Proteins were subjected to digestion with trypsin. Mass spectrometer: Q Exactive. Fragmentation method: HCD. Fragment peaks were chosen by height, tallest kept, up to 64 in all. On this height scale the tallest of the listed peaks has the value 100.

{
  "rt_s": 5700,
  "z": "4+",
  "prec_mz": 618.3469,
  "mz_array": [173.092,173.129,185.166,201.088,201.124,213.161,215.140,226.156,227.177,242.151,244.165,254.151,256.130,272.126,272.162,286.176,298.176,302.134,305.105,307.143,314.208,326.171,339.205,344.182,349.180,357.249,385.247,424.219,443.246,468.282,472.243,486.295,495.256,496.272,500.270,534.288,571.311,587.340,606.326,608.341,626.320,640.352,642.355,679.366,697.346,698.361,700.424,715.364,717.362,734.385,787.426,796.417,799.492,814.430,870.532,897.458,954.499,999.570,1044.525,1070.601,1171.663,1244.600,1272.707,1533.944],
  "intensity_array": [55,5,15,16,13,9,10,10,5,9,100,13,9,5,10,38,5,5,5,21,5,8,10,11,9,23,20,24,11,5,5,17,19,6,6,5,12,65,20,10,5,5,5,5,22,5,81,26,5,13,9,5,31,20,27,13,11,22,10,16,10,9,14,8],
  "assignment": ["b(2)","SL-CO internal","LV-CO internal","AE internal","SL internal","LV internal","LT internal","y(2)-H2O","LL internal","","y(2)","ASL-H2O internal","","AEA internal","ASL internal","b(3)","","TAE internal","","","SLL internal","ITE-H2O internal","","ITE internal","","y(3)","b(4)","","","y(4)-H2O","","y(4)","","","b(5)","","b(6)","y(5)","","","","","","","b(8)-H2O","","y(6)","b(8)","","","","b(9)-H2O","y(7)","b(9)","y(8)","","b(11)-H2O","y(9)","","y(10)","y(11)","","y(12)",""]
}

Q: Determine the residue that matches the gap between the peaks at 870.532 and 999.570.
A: Gap 129.038: glutamate (E), residue mass 129.043.

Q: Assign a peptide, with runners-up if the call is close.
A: {"TALVDASGVASLLTTAEAVITEIPK": 0.99}